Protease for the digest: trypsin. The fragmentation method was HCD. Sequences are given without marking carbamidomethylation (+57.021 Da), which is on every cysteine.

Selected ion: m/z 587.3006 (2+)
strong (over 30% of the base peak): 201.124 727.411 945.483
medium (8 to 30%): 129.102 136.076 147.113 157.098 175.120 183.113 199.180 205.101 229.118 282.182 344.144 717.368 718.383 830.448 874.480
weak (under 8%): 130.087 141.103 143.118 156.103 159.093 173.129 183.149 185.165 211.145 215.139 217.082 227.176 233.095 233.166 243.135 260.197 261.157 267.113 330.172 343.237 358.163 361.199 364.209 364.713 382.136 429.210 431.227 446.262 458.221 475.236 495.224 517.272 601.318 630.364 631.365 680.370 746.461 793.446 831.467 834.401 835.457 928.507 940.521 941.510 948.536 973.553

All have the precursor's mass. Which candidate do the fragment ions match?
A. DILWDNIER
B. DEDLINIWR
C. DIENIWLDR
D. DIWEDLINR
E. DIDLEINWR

It's E: DIDLEINWR. How many b and y ions match? 3 for A, 2 for B, 4 for C, 4 for D and 8 for E.

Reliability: almost certain, 99%
Annotation: a2 201.124, y7 945.483, y5 717.368, b2 229.118, y6 830.448, b3 344.144, y1 175.120, y3 475.236, LE-28 internal 215.139, LE internal 243.135, DLE internal 358.163, y3-17 458.221, y2 361.199, immonium W 159.093